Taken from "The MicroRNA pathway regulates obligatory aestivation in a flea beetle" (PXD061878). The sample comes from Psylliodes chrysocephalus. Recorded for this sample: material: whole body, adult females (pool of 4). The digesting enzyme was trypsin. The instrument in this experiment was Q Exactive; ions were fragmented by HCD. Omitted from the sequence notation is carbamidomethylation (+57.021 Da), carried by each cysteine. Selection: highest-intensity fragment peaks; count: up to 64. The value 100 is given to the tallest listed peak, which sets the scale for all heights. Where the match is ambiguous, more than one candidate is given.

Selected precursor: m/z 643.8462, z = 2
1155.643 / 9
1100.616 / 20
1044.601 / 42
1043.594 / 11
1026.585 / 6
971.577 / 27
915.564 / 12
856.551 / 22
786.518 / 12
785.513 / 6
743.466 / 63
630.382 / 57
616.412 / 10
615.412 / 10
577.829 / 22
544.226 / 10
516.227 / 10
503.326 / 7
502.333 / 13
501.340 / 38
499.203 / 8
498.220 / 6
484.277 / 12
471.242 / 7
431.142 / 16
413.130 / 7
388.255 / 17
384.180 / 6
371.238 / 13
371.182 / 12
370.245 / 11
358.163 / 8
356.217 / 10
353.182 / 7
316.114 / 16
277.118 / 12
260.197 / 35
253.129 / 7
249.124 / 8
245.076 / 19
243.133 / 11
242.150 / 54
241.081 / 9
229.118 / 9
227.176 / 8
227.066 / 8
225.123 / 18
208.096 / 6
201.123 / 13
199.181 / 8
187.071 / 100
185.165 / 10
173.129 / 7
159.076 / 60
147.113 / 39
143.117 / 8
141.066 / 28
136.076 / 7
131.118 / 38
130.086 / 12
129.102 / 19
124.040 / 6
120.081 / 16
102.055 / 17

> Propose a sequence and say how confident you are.
GEEDLLELQIK
Estimated confidence: almost certain

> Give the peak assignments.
{"187.07": "b2", "743.47": "y6", "159.08": "a2", "630.38": "y5", "242.15": "int. LQ", "147.11": "y1", "501.34": "y4", "260.20": "y2", "971.58": "y8", "856.55": "y7", "1100.62": "y9", "129.10": "y1-H2O", "245.08": "int. ED", "225.12": "int. LE-H2O", "102.06": "immonium E", "388.26": "y3", "431.14": "b4", "316.11": "b3", "201.12": "int. DL-CO", "130.09": "y1-NH3", "484.28": "int. LELQ", "370.25": "y3-H2O", "243.13": "int. LE", "544.23": "b5", "356.22": "int. LLE", "516.23": "a5", "229.12": "int. DL", "199.18": "int. LL-CO", "358.16": "int. EDL", "227.18": "int. LL", "227.07": "int. ED-H2O", "413.13": "b4-H2O", "471.24": "int. EDLL"}

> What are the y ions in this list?
y1, y2, y3, y4, y5, y6, y7, y8 and y9.

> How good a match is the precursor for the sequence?
Referenced to the computed m/z of 643.8456, the error is +1.0 ppm.